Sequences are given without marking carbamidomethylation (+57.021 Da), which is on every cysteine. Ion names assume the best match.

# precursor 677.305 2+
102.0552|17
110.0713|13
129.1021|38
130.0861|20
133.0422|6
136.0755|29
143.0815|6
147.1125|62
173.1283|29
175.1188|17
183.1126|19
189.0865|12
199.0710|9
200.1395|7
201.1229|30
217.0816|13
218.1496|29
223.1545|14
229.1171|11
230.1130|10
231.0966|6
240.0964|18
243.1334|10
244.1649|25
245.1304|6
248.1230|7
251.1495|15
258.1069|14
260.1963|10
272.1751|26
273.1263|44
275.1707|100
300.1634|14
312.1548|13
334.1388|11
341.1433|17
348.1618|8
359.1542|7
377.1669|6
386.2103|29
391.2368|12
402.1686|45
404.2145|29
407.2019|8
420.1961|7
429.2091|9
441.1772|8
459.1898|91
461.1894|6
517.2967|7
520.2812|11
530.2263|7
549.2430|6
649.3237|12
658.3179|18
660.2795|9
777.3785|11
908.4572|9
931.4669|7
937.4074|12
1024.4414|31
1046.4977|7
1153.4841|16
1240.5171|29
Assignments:
147.1125  y1
260.1963  y2
391.2368  y3
520.2812  y4
649.3237  y5
777.3785  y6
937.4074  y7
1024.4414  y8
1153.4841  y9
1240.5171  y10
201.1229  b2
129.1021  y1-H2O
130.0861  y1-NH3
183.1126  b2-H2O
312.1548  b3-H2O
173.1283  a2
102.0552  imm E
133.0422  imm C(cam)
ID: ISESCQEEMIK, probability 99%
Molecular formula: C54H92N14O22S2
Calculated mass: 1352.5952 Da
Intensity explained: 32%
Bonds covered: 10 of 10
Protein: Serine/threonine protein phosphatase 2A 57 kDa regulatory subunit B' beta isoform (B'BETA, O04376)
Location: 131-141
Taxon: Arabidopsis thaliana
Observed mass: 1352.595 Da

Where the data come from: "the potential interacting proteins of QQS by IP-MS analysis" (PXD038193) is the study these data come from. Sample organism: Arabidopsis thaliana. Anthers at flower stages 12-15 were collected; proteins were immunoprecipitated via the FLAG or GFP tag and analysed by LC-MS/MS on an LTQ instrument. Experimental condition: material: anthers; time: flower stage 12-15; genotype: wild type; extract: anti-FLAG immunoprecipitation. Proteins were proteolysed with trypsin. Tandem mass spectra were obtained on LTQ by means of HCD fragmentation.